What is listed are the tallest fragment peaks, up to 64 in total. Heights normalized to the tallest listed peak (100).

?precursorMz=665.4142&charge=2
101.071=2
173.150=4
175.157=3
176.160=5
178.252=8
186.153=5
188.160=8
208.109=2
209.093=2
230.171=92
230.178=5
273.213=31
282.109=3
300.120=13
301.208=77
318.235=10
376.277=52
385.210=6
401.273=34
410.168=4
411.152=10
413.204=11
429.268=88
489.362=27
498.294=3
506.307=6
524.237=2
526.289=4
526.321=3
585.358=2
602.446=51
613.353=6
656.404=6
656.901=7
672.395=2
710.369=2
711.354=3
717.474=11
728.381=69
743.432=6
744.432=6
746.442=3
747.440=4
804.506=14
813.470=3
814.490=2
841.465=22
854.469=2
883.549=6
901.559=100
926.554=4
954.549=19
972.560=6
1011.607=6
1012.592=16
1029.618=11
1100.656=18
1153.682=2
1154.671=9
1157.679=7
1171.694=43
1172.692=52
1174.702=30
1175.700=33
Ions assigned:
ion	m/z
y1 +K[+229.1629]	376.277
y2 +L	489.362
y3 +L	602.446
y4 +D	717.474
y5 +S	804.506
y6 +P	901.559
y7 +Q	1029.618
b1 +[+229.1629]-A	301.208
b2 +Q	429.268
b3 +P	526.321
b4 +S	613.353
b5 +D	728.381
b6 +L	841.465
b7 +L	954.549
y6-H2O	883.549
y7-H2O	1011.607
y7-NH3	1012.592
y7-H2O(2+)	506.307
b5-H2O	710.369
b5-NH3	711.354
a1	273.213
a2	401.273
a4	585.358
a6	813.470
a7	926.554
precursor-H2O(2+)	656.404
precursor-NH3(2+)	656.901
int(PSD-H2O)	282.109
int(PSD)	300.120
int(PSDL)	413.204
int(PSDLL)	526.289
imm Q	101.071
intact tag	230.171
ID: [+229.1629]-AQPSDLLK[+229.1629] (near certain, 99%)
Modified residues: a TMT 6/10/11-plex tag on the N-terminus and a TMT 6/10/11-plex tag on K8
Precursor mass error: +5.2 ppm
Bonds covered: 7 of 7
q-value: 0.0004
From protein: Alanine--tRNA ligase (alaS, Q24UT2)
Residues: 722-729
Organism: Desulfitobacterium hafniense
Precursor neutral mass: 1328.814 Da
Residues the ladder does not order: none

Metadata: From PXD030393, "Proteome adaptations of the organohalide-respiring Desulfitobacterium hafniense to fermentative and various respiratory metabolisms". organism=Desulfitobacterium hafniense DCB-2. Sample details: strain: DCB-2; material: cells; extract: OFF-Gel peptide fraction; fraction: 04. Protease: trypsin. MS instrument: Orbitrap Fusion Lumos | fragmentation: HCD.